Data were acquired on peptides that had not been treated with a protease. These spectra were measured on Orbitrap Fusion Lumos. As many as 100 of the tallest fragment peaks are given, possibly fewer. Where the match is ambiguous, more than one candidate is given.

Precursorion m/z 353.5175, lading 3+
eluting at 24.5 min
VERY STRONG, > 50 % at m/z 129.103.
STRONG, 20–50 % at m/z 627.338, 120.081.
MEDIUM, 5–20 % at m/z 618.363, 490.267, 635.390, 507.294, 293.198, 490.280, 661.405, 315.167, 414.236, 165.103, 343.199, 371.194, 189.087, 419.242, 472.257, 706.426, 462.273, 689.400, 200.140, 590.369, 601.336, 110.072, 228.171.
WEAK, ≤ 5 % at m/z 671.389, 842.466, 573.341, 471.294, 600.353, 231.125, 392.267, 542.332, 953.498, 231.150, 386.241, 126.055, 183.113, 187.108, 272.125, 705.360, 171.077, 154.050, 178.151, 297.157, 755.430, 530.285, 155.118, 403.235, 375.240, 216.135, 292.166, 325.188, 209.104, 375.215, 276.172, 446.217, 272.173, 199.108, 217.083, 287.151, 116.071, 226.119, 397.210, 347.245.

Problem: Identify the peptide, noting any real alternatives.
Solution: SESKHAFRP, probability 99%

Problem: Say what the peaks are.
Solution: 627.338 y5, 120.081 immonium F, 490.280 y4, 189.087 a2, 419.242 y3, 110.072 immonium H, 842.466 y7, 953.498 y8-H2O, 755.430 y6, 375.215 int. AFR, 272.173 y2, 217.083 b2, 116.071 y1

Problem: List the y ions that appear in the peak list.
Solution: y1, y2, y3, y4, y5, y6 and y7.

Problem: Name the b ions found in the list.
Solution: b2.

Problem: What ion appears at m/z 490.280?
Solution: m/z 490.280 is y4: the last 4 residues (AFRP), charge 1+.